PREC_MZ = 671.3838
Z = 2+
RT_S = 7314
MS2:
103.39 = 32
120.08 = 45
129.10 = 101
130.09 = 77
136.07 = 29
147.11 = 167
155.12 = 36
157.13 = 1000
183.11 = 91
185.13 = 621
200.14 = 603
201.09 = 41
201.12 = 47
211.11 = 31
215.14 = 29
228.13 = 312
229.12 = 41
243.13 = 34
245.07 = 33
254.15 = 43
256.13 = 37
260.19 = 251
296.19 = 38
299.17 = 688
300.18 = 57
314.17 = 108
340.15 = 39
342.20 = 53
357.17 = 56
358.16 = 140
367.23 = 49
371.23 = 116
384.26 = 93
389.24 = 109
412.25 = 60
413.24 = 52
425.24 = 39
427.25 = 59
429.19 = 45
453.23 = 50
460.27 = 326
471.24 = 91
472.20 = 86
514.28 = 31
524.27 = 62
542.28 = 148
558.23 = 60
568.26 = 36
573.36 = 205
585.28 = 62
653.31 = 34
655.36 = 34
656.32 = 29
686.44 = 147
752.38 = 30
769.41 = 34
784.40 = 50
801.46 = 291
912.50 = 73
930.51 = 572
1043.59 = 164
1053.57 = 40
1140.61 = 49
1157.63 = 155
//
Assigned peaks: 129.10: y1-H2O+ | 130.09: y1-NH3+ | 147.11: y1+ | 157.13: a2+ | 185.13: b2+ | 200.14: internal-LN-CO | 201.09: internal-AE | 201.12: internal-N[Deamidated]I-CO | 215.14: internal-IE-CO | 228.13: internal-LN | 229.12: internal-N[Deamidated]I | 243.13: internal-IE | 245.07: internal-EN[Deamidated] | 260.19: y2+ | 299.17: b3+ | 314.17: internal-IAE | 340.15: internal-IEN[Deamidated]-H2O | 342.20: internal-N[Deamidated]II | 357.17: internal-NIE | 358.16: internal-IEN[Deamidated] | 371.23: y3-H2O+ | 384.26: a4+ | 389.24: y3+ | 412.25: b4+ | 413.24: internal-N[Deamidated]IIA | 427.25: internal-IIAE | 460.27: y4+ | 471.24: internal-IEN[Deamidated]I | 472.20: internal-NIEN[Deamidated] | 524.27: b5-NH3+ | 573.36: y5+ | 656.32: b6+ | 686.44: y6+ | 752.38: b7-NH3+ | 769.41: b7+ | 801.46: y7+ | 912.50: y8-H2O+ | 930.51: y8+ | 1043.59: y9+ | 1140.61: y10-NH3+ | 1157.63: y10+
Top candidate: ALNIEN[Deamidated]IIAEIK (high)
Elemental formula: C60H104N14O20 | Calculated monoisotopic mass: 1340.7551 Da | Explained intensity: 87% | Cleavages seen: 10 of 11 | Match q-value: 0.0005 | Residues the ladder does not order: A1-L2

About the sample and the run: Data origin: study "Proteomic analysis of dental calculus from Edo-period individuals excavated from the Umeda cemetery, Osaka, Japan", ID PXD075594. Sample details: organism: Homo sapiens; material: dental calculus (archaeological). Digestion: trypsin. Tandem mass spectra were obtained on Q Exactive Plus by means of HCD fragmentation.